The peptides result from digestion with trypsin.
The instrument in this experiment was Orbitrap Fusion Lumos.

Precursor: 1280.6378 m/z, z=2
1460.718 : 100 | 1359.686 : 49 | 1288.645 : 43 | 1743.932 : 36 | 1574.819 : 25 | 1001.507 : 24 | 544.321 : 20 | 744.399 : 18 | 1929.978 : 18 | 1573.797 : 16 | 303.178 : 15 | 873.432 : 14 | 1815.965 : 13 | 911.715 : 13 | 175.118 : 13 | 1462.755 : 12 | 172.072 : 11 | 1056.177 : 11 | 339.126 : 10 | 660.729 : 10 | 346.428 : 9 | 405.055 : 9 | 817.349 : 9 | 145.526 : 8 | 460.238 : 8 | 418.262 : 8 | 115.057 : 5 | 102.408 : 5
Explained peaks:
172.072	b2
175.118	y1
303.178	y2
544.321	y4
744.399	y6
817.349	b8
873.432	y7
1001.507	y8
1288.645	y11
1359.686	y12
1460.718	y13
1573.797	y14
1743.932	y16
Sequence: NGESMLNAGLITASSLQEAEQLQR
Match confidence: almost certain, 99%
Other contenders: n/a
Modifications: none; Chemical formula: C105H178N32O40S; Intensity explained: 69%; Bond coverage: 12 of 23; Residues the ladder does not order: N1-G2, E3-A8, G9-L10, S14-L16, A19-E20, Q21-L22